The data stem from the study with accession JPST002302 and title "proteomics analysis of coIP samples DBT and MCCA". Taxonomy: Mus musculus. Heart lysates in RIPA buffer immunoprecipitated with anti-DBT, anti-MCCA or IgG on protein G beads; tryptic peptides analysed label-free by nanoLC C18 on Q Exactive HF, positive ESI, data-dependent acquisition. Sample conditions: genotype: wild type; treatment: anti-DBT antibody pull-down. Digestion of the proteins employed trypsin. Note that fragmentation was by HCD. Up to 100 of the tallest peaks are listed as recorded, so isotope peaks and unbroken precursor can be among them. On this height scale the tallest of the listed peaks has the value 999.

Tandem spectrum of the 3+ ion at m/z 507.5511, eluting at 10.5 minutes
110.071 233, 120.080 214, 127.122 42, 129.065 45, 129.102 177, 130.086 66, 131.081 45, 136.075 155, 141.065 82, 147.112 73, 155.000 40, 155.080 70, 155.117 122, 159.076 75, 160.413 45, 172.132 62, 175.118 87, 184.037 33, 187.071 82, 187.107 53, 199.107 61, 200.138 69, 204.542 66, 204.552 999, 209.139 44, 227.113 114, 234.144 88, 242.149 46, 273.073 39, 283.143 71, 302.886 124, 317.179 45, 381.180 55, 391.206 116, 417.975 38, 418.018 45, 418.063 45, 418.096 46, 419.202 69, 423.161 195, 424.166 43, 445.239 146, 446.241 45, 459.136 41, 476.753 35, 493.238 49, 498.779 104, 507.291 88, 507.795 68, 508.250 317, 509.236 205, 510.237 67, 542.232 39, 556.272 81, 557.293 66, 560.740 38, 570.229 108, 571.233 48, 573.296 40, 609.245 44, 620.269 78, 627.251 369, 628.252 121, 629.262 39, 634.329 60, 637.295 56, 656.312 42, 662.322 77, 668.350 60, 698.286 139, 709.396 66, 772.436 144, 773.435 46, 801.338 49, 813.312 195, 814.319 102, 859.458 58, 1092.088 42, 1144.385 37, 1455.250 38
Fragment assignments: y1 147.112, y2 234.144, y3 381.180, y5 509.236, y6 637.295, b4 423.161, b5 570.229, b6 627.251, b7 698.286, b8 813.312, y1-H2O 129.102, y1-NH3 130.086, y3-CH4SO 317.179, y5-CH4SO 445.239, y6-CH4SO 573.296, y6-NH3 620.269, b6-H2O 609.245, a5 542.232, immonium H 110.071, immonium F 120.080, b4 isotope 424.166, y5-CH4SO isotope 446.241, y5 isotope 510.237, b5 isotope 571.233, b6 isotope 628.252, b8 isotope 814.319
Best hit: (+26)-HSGDFGADAQGAM(ox)SK [0.85] or other [0.15]
Modifications: an acetaldehyde adduct on the N-terminus and oxidation on M13
Monoisotopic mass: 1519.6362 Da
Share of listed intensity explained: 39%
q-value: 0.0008
Protein's organism: Mus musculus
Neutral mass: 1519.631 Da